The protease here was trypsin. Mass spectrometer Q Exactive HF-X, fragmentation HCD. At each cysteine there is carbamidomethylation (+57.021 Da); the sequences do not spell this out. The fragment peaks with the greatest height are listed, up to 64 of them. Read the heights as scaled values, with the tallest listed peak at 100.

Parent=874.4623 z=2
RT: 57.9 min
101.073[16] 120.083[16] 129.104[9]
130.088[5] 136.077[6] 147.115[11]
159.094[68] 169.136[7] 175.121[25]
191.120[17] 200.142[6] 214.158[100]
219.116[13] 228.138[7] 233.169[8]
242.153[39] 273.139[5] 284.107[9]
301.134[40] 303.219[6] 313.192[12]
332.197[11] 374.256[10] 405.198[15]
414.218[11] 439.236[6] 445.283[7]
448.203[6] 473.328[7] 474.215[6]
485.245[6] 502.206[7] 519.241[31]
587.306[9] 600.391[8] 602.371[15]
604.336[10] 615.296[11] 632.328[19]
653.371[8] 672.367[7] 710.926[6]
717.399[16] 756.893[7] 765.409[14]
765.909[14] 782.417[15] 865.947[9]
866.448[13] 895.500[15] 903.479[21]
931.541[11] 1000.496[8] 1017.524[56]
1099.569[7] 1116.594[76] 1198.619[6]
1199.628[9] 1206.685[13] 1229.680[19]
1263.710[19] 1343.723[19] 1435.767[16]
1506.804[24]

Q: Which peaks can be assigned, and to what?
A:
m/z 175.121: y1 +R
m/z 303.219: y2 +K
m/z 374.256: y3 +A
m/z 473.328: y4 +V
m/z 602.371: y5 +E
m/z 717.399: y6 +D
m/z 903.479: y7 +W
m/z 1017.524: y8 +N
m/z 1116.594: y9 +V
m/z 1229.680: y10 +I
m/z 1343.723: y11 +N
m/z 672.367: y11 2+
m/z 765.409: y12 2+ +W
m/z 219.116: b2 +AF
m/z 405.198: b3 +W
m/z 519.241: b4 +N
m/z 632.328: b5 +I
m/z 1000.496: y8-NH3
m/z 1099.569: y9-NH3
m/z 756.893: y12-NH3 2+
m/z 615.296: b5-NH3
m/z 191.120: a2
m/z 604.336: a5
m/z 865.947: parent-NH3 2+
m/z 200.142: internal AK
m/z 228.138: internal NI
m/z 273.139: internal WN-CO
m/z 301.134: internal WN
m/z 414.218: internal WNI
m/z 448.203: internal FWN
m/z 120.083: imm F
m/z 159.094: imm W
m/z 765.909: y12 2+ iso1
m/z 866.448: parent-NH3 2+ iso1

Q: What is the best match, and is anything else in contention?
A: AFWNIVNWDEVAKR
Est. probability: 99%

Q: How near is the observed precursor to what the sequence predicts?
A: Theoretical m/z 874.4494; mass error +14.8 ppm.

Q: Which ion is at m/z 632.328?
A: m/z 632.328 corresponds to b5, i.e. the first 5 residues (AFWNI), charge 1+.